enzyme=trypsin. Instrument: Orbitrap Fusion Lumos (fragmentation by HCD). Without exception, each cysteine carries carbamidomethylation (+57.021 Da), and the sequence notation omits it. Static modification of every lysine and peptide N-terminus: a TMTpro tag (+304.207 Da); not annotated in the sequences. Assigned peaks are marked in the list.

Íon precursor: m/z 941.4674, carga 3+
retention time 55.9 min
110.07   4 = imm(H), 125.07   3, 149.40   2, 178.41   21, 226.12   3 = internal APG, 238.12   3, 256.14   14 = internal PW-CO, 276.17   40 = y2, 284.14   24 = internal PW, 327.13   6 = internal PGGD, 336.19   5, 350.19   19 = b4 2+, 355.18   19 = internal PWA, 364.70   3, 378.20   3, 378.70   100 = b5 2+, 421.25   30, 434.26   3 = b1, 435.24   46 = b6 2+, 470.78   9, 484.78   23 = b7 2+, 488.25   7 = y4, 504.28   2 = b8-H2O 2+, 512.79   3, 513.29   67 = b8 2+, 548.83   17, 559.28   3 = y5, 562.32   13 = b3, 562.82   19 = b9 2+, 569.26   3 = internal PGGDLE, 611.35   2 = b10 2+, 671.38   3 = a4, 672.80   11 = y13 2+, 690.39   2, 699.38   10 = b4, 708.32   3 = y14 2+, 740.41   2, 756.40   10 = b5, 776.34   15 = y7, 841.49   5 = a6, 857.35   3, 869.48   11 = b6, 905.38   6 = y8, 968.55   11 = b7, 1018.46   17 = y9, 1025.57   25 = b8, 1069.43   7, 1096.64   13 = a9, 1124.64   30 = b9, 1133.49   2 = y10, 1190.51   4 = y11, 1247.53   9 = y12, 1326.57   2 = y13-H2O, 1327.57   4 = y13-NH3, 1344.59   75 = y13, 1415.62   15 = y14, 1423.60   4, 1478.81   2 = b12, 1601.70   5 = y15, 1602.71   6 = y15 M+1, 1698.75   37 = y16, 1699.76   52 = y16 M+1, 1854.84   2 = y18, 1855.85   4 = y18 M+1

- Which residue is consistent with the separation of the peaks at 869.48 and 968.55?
  A residue mass of 99.07, that of valine (V), matches the observed gap of 99.07.

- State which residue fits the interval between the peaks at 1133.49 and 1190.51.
  The separation is 57.02, consistent with glycine (G) at residue mass 57.02.

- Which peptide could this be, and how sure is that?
  EGAHGLVGVPWAPGGDLEGCAPDTR [very strong, 99%]

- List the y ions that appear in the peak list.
  y2, y4, y5, y7, y8, y9, y10, y11, y12, y13, y14, y15, y16 and y18.

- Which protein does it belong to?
  E3 ubiquitin-protein ligase RNF149 (RNF149, Q8NC42), residues 71 to 95.